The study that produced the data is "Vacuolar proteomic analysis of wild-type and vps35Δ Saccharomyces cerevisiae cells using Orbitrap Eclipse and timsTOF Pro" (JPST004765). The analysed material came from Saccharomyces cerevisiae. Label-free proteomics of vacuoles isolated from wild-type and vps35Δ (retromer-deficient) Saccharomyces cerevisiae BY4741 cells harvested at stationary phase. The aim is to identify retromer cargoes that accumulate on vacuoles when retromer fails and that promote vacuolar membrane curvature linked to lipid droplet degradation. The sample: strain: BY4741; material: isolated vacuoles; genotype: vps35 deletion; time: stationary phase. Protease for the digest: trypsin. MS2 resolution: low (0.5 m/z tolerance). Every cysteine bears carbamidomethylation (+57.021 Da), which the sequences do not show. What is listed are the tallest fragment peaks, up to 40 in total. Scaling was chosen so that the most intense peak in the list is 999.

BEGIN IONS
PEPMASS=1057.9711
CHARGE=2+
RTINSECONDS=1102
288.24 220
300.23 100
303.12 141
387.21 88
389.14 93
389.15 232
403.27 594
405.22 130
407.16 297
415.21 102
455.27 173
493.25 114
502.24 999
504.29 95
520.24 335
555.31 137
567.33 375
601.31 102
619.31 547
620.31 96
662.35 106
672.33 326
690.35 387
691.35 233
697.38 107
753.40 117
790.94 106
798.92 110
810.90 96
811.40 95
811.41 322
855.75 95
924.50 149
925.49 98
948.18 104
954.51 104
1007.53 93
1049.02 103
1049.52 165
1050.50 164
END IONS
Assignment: DGM[Oxidation]SIVAGSDNGAINMYDLR
ID confidence: probable
Modified residues: oxidation on M3
Calculated mass: 2113.9409 Da
Precursor mass error: -6.2 ppm
Protein's organism: Saccharomyces cerevisiae
Order not shown by the fragments: D1-S4, G8-A13, M16-Y17, L19-R20
Assigned peaks:
mz,ion
288.24,y(2)
403.27,y(3)
697.38,y(5)
811.41,y(6)
924.50,y(7)
407.16,b(4)
520.24,b(5)
619.31,b(6)
690.35,b(7)
389.15,b(4)-18
502.24,b(5)-18
601.31,b(6)-18
672.33,b(7)-18
662.35,a(7)
1049.02,precursor-18^2
620.31,b(6) iso1
925.49,y(7) iso1